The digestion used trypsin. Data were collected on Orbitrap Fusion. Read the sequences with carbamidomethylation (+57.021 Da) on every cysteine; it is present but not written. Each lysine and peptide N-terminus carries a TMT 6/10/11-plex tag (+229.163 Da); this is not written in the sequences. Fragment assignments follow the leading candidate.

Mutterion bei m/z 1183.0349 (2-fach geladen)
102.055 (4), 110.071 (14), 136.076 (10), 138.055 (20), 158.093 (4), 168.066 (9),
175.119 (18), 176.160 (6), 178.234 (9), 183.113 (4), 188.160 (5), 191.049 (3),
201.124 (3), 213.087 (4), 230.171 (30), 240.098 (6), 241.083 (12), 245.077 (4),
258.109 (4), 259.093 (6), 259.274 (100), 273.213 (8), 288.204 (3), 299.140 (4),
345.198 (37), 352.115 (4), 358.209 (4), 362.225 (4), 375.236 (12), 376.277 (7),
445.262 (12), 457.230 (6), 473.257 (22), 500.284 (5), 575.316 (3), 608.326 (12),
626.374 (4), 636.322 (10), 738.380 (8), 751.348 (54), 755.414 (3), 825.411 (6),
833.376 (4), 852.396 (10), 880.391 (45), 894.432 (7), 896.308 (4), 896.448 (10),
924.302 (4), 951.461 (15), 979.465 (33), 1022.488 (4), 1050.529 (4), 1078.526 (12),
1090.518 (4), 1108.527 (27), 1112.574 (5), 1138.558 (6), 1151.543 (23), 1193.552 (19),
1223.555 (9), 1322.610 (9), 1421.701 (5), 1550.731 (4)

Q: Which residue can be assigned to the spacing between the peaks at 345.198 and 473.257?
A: Delta = 128.059; match: glutamine (Q) (residue mass 128.059).

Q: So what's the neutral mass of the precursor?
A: Taking the proton mass 1.00728 off the m/z and then multiplying by 2 gives 2364.055 Da.

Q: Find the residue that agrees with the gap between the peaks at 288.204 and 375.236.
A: Between the peaks lies a gap of 87.032, matching serine (S), for which the residue mass is 87.032.

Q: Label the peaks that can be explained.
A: 175.119 y1 +R; 288.204 y2 +L; 375.236 y3 +S; 575.316 y5 +AE; 738.380 y6 +Y; 825.411 y7 +S; 896.448 y8 +A; 345.198 b1 +D; 473.257 b2 +Q; 636.322 b3 +Y; 751.348 b4 +D; 880.391 b5 +E; 979.465 b6 +V; 1078.526 b7 +V; 1193.552 b8 +D; 1322.610 b9 +E; 158.093 y1-17; 358.209 y3-17; 1108.527 y10-64; 1223.555 y11-64; 1421.701 y13-64; 1550.731 y14-64; 445.262 a2; 608.326 a3; 852.396 a5; 951.461 a6; 1050.529 a7; 183.113 int SL-18; 201.124 int SL; 245.077 int DE; 102.055 imm. E; 136.076 imm. Y; 230.171 intact tag

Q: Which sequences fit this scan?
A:
1. DQYDEVVDEM(ox)ASYAESLR: confident

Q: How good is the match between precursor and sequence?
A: The calculated m/z comes out at 1183.0388, for an error of -3.3 ppm.

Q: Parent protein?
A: Putative aldehyde dehydrogenase DhaS (dhaS, O34660), residues 311 to 328.